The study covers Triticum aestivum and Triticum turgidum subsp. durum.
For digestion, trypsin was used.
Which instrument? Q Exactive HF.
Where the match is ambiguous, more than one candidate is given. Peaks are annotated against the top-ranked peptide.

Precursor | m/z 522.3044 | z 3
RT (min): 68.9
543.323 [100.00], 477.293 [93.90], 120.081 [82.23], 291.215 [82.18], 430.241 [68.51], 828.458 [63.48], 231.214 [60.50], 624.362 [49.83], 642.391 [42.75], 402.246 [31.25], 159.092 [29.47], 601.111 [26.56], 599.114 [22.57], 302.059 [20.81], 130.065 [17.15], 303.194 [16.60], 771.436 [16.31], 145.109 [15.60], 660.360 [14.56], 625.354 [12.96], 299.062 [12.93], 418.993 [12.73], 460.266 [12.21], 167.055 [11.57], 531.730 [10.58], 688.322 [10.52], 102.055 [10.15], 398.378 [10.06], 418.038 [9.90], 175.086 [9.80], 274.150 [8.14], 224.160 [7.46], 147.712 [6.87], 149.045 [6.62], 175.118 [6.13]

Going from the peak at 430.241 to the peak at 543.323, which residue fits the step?
Delta = 113.082; match: leucine or isoleucine (L/I) (residue mass 113.084).

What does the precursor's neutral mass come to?
1563.891 Da = 3 × (m/z − 1.00728).

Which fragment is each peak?
291.215 y1+ +K[iTRAQ4plex]
477.293 y2+ +W
624.362 y3+ +F
274.150 b1+ +[iTRAQ4plex]-E
430.241 b3+ +GV
543.323 b4+ +L
642.391 b5+ +V
771.436 b6+ +E
828.458 b7+ +G
460.266 y2-NH3+
402.246 a3+
102.055 Imm-E
120.081 Imm-F
159.092 Imm-W
145.109 tag ion

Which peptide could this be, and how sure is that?
[iTRAQ4plex]-EGVLVEGLFWK[iTRAQ4plex] (99%)

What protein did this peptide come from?
Signal peptidase complex subunit 2 (TRITD_2Av1G192000, A0A9R1NXJ2, Triticum turgidum), residues 186 to 196; number of other genes with the same peptide: 5.

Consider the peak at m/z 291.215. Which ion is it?
mz=291.215; ion=y1+; description=the last residue (K), charge 1+